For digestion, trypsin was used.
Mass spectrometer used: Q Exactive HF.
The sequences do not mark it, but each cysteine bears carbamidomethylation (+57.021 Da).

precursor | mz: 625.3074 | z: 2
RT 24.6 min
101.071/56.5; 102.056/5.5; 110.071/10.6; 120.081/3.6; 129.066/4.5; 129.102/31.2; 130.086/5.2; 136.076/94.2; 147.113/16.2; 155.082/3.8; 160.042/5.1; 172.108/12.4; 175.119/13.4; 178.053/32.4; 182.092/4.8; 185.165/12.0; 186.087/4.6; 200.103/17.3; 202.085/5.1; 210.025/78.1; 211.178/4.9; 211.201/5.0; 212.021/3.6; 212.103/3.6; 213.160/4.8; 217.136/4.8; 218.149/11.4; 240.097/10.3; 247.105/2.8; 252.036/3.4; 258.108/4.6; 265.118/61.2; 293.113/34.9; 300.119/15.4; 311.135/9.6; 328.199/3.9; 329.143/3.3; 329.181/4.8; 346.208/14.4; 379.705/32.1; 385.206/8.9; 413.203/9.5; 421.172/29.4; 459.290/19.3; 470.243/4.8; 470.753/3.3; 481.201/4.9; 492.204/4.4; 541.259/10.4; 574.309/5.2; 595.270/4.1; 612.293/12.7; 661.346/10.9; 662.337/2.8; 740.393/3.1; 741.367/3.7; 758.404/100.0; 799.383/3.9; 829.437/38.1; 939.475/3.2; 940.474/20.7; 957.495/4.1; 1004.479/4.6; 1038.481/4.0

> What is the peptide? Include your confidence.
1. YEQAPSDIQAK (near certain)

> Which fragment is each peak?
[(147.113, "y1"), (218.149, "y2"), (346.208, "y3"), (459.290, "y4"), (574.309, "y5"), (661.346, "y6"), (758.404, "y7"), (379.705, "y7(2+)"), (829.437, "y8"), (957.495, "y9"), (293.113, "b2"), (421.172, "b3"), (492.204, "b4"), (129.102, "y1-H2O"), (130.086, "y1-NH3"), (328.199, "y3-H2O"), (329.181, "y3-NH3"), (740.393, "y7-H2O"), (741.367, "y7-NH3"), (939.475, "y9-H2O"), (940.474, "y9-NH3"), (470.243, "y9-H2O(2+)"), (265.118, "a2"), (172.108, "int QA-CO"), (200.103, "int QA"), (240.097, "int EQ-H2O"), (258.108, "int EQ"), (300.119, "int PSD"), (311.135, "int EQA-H2O"), (329.143, "int EQA"), (413.203, "int PSDI"), (541.259, "int PSDIQ"), (612.293, "int PSDIQA"), (101.071, "imm(Q)"), (102.056, "imm(E)"), (136.076, "imm(Y)")]

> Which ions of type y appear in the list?
y1, y2, y3, y4, y5, y6, y7, y8 and y9.